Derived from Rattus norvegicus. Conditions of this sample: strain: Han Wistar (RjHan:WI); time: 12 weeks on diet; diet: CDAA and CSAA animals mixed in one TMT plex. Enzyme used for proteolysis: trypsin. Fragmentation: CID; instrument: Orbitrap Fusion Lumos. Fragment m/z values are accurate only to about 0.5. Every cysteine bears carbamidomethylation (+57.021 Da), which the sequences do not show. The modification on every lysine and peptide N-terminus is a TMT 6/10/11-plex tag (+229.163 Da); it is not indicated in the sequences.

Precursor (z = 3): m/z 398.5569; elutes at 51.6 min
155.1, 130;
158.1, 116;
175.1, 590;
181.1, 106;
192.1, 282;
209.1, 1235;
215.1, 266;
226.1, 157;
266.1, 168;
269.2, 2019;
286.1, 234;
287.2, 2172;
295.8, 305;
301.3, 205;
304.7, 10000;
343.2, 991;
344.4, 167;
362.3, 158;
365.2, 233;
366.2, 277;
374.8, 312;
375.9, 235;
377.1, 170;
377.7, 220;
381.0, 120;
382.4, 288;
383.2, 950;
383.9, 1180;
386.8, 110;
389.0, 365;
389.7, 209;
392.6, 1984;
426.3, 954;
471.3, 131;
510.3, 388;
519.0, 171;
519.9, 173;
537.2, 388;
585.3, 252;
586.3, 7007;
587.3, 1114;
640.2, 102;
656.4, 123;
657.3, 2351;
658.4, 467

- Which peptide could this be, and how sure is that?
  AVADAHGPAR
Confidence: 98%

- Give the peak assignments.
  [(175.1, "y(1)+"), (269.2, "y(5)++"), (301.3, "b(1)+"), (304.7, "y(6)++"), (343.2, "y(3)+"), (383.2, "y(4)-NH3+"), (392.6, "parent-H2O+++"), (426.3, "b(7)++"), (510.3, "b(9)++"), (537.2, "y(5)+"), (586.3, "b(4)+"), (587.3, "b(4)+ isotope"), (657.3, "b(5)+"), (658.4, "b(5)+ isotope")]